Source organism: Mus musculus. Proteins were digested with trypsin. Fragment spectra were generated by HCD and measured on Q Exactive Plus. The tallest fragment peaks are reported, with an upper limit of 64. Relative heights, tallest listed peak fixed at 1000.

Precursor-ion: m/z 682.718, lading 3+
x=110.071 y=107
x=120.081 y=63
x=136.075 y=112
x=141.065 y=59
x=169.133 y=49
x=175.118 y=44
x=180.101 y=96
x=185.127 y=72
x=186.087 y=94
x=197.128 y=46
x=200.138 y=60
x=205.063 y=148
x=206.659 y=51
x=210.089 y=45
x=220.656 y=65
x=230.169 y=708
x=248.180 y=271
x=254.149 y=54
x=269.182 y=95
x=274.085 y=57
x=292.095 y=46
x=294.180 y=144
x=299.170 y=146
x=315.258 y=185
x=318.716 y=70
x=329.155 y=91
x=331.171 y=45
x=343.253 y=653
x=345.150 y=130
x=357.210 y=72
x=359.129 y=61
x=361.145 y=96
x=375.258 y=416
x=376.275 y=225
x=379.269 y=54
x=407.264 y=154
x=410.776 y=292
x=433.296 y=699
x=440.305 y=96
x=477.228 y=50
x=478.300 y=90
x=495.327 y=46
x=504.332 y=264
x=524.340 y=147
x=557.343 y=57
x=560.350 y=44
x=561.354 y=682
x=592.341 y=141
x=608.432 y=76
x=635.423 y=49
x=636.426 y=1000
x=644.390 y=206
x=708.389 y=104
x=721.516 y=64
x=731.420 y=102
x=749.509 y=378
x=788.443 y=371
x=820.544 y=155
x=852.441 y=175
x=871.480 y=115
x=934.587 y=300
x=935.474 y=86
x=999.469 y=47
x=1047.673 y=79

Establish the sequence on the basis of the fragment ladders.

A precursor at m/z 682.718 with charge 3+ means a neutral mass of 2045.132 Da.

y fragments, read from the C-terminus, starting with one water and one proton (19.018):
y1 376.275: +357.257 = K(+229.16)
y2 433.296: +57.021 = G
y3 504.332: +71.036 = A
y4 561.354: +57.022 = G
y5 708.389: +147.035 = M(+15.99)
y7 852.441: +144.052 = a gap (could be G + S, in either order)
y8 999.469: +147.028 = M(+15.99)
Difference between MH+ and the last y ion: 1046.67 = an open gap

b ions: N-terminus first, starting mass one proton (1.007):
b1 343.253: +342.246 = L/I with the terminal +229.16
b2 440.305: +97.052 = P
b4 636.426: +196.121 = a gap (could be P + V, in either order)
b5 749.509: +113.083 = L/I
b6 820.544: +71.035 = A
b7 934.587: +114.043 = N
b8 1047.673: +113.086 = L/I

Sequence with mass gaps: [TMT6plex]-LP<gap 196.121>LANLM[Oxidation]<gap 144.052>M[Oxidation]GAGK[TMT6plex]. I and L are not distinguished.

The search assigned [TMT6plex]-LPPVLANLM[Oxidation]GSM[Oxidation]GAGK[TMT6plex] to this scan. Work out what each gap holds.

196.121: PV, 196.121 by calculation
144.052: GS, 144.053 by calculation
Total: 2045.142 Da calculated, 2045.132 Da from the precursor.

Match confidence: 99%
Fragment annotation: 376.275 = y1+; 433.296 = y2+; 504.332 = y3+; 561.354 = y4+; 708.389 = y5+; 852.441 = y7+; 999.469 = y8+; 343.253 = b1+; 440.305 = b2+; 636.426 = b4+; 749.509 = b5+; 820.544 = b6+; 934.587 = b7+; 1047.673 = b8+; 644.390 = y5-CH4SO+; 731.420 = y6-CH4SO+; 788.443 = y7-CH4SO+; 935.474 = y8-CH4SO+; 315.258 = a1+; 608.432 = a4+; 721.516 = a5+; 169.133 = int PV-CO; 185.127 = int LA; 186.087 = int AN; 197.128 = int PV; 205.063 = int M[Oxidation]G; 274.085 = int M[Oxidation]GS-H2O; 292.095 = int M[Oxidation]GS; 294.180 = int PPV; 299.170 = int LAN; 407.264 = int PPVL; 478.300 = int PPVLA; 592.341 = int PPVLAN; 230.169 = intact tag